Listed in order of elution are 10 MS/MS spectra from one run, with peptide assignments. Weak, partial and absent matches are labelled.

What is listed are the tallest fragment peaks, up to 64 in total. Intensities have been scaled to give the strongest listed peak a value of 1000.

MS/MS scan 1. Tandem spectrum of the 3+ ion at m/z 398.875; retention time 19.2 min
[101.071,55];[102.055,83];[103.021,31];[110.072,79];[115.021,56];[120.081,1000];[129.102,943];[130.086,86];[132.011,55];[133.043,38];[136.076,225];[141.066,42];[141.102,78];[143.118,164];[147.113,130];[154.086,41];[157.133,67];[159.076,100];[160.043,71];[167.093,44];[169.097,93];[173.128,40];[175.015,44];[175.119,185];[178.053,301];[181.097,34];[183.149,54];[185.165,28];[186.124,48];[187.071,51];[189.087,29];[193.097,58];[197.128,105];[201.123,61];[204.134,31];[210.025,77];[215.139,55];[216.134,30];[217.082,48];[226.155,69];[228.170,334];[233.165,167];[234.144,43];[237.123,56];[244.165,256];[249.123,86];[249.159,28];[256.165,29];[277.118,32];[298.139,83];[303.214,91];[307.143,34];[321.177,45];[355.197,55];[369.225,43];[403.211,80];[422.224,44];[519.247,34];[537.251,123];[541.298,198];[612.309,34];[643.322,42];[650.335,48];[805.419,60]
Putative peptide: FEISK(+57.02)DDKR
Probability correct: 15%
Lower-ranked matches: FEISKDD(+57.02)KR, probability 10%; FEISKD(+57.02)DKR, probability 10%; something unlisted, probability 65%
Positional isomers that this scan does not fully resolve.
Labelled peaks, taking the likeliest candidate: 120.081 imm. F, 175.119 y1, 303.214 y2, 249.123 a2, 102.055 imm. E, 403.211 y6 2+, 805.419 y6, 277.118 b2

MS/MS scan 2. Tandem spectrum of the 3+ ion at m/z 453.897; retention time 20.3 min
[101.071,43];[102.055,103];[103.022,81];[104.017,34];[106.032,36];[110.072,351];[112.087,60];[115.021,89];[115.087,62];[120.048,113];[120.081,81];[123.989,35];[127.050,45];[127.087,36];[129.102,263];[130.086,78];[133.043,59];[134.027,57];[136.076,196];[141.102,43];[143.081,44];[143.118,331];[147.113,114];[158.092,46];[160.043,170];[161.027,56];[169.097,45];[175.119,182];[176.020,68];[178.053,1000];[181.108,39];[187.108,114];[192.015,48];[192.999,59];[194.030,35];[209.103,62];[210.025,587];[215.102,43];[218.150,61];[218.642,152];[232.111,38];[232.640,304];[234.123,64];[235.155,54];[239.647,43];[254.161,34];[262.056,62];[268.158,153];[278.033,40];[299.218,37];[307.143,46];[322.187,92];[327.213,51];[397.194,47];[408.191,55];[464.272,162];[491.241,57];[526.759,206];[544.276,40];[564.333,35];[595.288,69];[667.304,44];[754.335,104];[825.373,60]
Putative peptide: (+57.02)-RIHAASSEEFR
Probability correct: 55%
Lower-ranked matches: RIH(+57.02)AASSEEFR, probability 15%; something unlisted, probability 30%
Positional isomers that this scan does not fully resolve.
Labelled peaks, taking the likeliest candidate: 110.072 imm. H, 232.640 b3 2+, 175.119 y1, 464.272 b3, 268.158 b4 2+, 754.335 y6, 102.055 imm. E, 322.187 y2, 120.081 imm. F, 825.373 y7, 112.087 imm. R-NH3, 327.213 b2, 158.092 y1-NH3, 667.304 y5, 299.218 a2

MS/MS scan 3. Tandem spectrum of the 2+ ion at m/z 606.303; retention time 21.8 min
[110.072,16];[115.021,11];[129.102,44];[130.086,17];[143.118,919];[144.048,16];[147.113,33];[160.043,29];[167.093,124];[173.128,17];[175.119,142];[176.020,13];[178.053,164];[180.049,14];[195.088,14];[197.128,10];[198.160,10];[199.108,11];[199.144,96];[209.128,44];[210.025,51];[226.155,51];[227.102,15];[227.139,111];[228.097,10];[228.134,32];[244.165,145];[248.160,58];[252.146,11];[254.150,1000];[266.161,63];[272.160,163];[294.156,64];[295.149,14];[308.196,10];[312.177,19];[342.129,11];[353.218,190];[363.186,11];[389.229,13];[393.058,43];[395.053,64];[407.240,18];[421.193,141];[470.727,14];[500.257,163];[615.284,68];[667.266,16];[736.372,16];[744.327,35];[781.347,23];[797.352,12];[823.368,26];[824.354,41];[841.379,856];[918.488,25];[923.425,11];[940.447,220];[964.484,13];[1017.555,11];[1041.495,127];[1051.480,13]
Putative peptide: no confident match

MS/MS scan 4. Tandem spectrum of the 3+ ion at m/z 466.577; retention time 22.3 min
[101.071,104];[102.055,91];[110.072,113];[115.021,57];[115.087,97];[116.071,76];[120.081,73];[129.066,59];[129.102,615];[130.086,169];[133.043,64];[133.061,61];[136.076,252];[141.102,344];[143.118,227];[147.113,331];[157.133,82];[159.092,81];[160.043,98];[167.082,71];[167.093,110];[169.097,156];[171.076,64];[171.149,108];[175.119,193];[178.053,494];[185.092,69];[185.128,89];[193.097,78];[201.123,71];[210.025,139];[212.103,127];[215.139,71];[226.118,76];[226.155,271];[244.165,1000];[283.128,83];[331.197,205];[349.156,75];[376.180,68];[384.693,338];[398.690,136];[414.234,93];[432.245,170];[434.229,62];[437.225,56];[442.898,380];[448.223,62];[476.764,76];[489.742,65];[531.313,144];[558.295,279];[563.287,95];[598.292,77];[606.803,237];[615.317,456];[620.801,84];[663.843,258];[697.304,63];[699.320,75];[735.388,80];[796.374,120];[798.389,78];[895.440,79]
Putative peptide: APNYH(+57.02)QVVTSPK
Probability correct: 70%
Lower-ranked matches: something unlisted, probability 30%
Labelled peaks: 244.165 y2, 129.102 y1-H2O, 615.317 y10 2+, 442.898 y11 3+, 141.102 a2, 147.113 y1, 558.295 y9 2+, 226.155 y2-H2O, 663.843 y11 2+, 136.076 imm. Y, 606.803 y10-NH3 2+, 331.197 y3, 432.245 y4, 130.086 y1-NH3, 169.097 b2, 531.313 y5, 212.103 int PN, 796.374 int PNYH(+57.02)QV, 110.072 imm. H, 101.071 imm. Q, 414.234 y4-H2O, 476.764 y8 2+, 201.123 int VT, 167.082 int SP-H2O, 185.092 int SP, 697.304 int PNYH(+57.02)Q

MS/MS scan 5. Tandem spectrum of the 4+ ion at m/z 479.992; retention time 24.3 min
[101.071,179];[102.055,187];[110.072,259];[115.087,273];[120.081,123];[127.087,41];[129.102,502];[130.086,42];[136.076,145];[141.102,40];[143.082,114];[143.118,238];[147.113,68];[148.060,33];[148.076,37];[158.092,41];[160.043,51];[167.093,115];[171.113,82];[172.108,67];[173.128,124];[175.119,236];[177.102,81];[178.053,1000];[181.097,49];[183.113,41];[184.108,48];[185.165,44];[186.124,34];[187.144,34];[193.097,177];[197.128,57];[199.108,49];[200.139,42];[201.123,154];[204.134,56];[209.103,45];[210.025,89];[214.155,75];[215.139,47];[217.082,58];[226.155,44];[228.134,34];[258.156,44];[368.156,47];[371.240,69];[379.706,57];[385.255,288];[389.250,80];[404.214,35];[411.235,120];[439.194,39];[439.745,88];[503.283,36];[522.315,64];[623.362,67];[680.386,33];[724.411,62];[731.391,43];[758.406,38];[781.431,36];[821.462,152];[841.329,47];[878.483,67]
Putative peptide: AATEH(+57.02)AESELPTTHPIR
Probability correct: 20%
Lower-ranked matches: (+57.02)-AATEHAESELPTTHPIR, probability 10%; something unlisted, probability 70%
Positional isomers that this scan does not fully resolve.
Labelled peaks, taking the likeliest candidate: 385.255 y3, 115.087 a2, 110.072 imm. H, 175.119 y1, 102.055 imm. E, 821.462 y7, 411.235 y7 2+, 143.082 b2, 623.362 y5, 522.315 y4, 724.411 y6, 158.092 y1-NH3

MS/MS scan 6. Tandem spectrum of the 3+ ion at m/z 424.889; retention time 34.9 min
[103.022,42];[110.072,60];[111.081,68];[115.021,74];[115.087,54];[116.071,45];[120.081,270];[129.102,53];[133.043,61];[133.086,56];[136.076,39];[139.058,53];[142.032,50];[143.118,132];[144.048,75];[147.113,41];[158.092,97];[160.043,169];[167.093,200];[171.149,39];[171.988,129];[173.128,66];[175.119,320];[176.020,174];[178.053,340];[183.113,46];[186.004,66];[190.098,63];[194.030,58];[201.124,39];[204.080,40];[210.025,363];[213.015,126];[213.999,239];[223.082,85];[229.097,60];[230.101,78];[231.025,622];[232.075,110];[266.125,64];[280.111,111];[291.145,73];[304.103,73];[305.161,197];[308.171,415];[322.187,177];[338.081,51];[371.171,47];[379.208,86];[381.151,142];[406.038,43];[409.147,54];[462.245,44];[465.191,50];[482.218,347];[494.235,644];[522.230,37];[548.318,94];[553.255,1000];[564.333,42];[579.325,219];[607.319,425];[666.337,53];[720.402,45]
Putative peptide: IH(+57.02)ADLIAC(+57.02)FR
Probability correct: 50%
Lower-ranked matches: (+57.02)-IHADLIAC(+57.02)FR, probability 20%; something unlisted, probability 30%
Positional isomers that this scan does not fully resolve.
Labelled peaks, taking the likeliest candidate: 553.255 y4, 494.235 b4, 607.319 b5, 308.171 b2, 482.218 y3, 175.119 y1, 120.081 imm. F, 579.325 a5, 305.161 y2-NH3, 322.187 y2, 381.151 int H(+57.02)AD, 232.075 int AC(+57.02), 158.092 y1-NH3, 379.208 b3, 266.125 int H(+57.02)A, 133.043 imm. C(cam), 110.072 imm. H, 666.337 y5, 465.191 y3-NH3, 720.402 b6, 204.080 int AC(+57.02)-CO

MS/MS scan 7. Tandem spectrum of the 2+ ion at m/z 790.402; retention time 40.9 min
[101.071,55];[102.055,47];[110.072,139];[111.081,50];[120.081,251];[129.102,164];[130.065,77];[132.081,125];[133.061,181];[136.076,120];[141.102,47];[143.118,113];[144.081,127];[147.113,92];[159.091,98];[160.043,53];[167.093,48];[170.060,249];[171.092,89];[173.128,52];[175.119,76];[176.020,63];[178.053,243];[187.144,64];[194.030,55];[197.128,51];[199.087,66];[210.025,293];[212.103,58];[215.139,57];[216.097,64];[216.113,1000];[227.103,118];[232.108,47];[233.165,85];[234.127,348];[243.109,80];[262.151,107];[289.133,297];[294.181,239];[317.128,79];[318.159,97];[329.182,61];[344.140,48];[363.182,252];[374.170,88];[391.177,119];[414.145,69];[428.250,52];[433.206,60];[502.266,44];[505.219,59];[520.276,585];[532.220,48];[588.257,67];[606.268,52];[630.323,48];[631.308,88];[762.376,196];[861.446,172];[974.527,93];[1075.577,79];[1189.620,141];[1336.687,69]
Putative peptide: (+57.02)-WFNTLVNQPEFK
Probability correct: 90%
Labelled peaks: 216.113 a1, 520.276 y4, 363.182 a2, 120.081 imm. F, 294.181 y2, 762.376 y6, 861.446 y7, 129.102 y1-H2O, 1189.620 y10, 391.177 b2, 227.103 int PE, 159.091 imm. W, 974.527 y8, 147.113 y1, 631.308 y5-NH3, 374.170 int PEF, 243.109 int NQ, 1075.577 y9, 1336.687 y11, 588.257 b4-H2O, 187.144 int TL-CO, 216.097 int NT, 329.182 int NTL, 505.219 b3, 215.139 int TL, 101.071 imm. Q, 606.268 b4, 428.250 int NTLV, 197.128 int TL-H2O, 630.323 y5-H2O, 102.055 imm. E, 502.266 y4-H2O

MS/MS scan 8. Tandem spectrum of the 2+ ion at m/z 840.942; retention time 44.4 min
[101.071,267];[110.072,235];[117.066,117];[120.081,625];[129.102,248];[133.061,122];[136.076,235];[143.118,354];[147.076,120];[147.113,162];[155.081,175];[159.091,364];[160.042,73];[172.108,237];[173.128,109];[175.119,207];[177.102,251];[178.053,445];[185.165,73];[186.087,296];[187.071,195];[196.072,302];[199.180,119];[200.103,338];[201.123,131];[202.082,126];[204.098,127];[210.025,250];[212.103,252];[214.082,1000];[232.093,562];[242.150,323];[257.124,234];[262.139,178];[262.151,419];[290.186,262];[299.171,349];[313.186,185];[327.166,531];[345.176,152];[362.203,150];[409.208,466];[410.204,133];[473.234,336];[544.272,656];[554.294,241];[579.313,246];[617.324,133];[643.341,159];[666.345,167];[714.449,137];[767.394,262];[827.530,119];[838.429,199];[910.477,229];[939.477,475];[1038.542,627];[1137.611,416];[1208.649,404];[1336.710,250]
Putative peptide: (+57.02)-SSIQAVVTATSGIFDK
Probability correct: 70%
Lower-ranked matches: something unlisted, probability 30%
Labelled peaks: 214.082 b2-H2O, 544.272 b5, 1038.542 y10, 120.081 imm. F, 232.093 b2, 327.166 b3-H2O, 939.477 y9, 409.208 y3, 1137.611 y11, 1208.649 y12, 299.171 int QAV, 200.103 int QA, 473.234 b4, 242.150 int IQ, 101.071 imm. Q, 767.394 y7, 1336.710 y13, 129.102 y1-H2O, 579.313 y5, 172.108 int QA-CO, 838.429 y8, 313.186 int IQA, 262.139 y2, 666.345 y6, 147.113 y1, 643.341 b6, 345.176 b3, 201.123 int SI, 204.098 a2, 117.066 a1, 173.128 int SI-CO

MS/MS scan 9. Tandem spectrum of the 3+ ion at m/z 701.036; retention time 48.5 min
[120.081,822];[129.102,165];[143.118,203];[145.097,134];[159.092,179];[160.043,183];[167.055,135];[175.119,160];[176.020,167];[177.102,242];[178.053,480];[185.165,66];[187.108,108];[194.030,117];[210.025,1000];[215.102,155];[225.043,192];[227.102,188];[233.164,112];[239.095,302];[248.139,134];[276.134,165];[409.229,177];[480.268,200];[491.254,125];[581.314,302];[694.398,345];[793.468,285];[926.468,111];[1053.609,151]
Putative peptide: ATGSC(+57.02)SDLVGVFIVLTAPHR isolated at M+1
Probability correct: 90%
Labelled peaks: 120.081 imm. F, 694.398 y6, 581.314 y5, 793.468 y7, 480.268 y4, 409.229 y3, 175.119 y1, 1053.609 y9, 145.097 a2

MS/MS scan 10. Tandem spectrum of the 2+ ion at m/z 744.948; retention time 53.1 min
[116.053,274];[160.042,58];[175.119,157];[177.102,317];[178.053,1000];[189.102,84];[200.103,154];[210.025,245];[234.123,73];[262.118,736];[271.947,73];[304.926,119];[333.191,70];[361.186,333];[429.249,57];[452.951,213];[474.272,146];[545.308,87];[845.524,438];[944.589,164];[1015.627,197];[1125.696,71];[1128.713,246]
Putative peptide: (+57.02)-FGVLAVPTFLLVR
Probability correct: 70%
Lower-ranked matches: something unlisted, probability 30%
Labelled peaks: 262.118 b2, 845.524 y7, 361.186 b3, 177.102 a1, 1128.713 y10, 1015.627 y9, 944.589 y8, 175.119 y1, 474.272 b4, 545.308 b5, 234.123 a2, 333.191 a3

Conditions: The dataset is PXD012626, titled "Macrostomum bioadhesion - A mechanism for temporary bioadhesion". Species sampled: Macrostomum lignano. Experimental condition: strain: DV1; material: adhesive footprints. The digestion used trypsin. Acquisition: HCD on Q Exactive.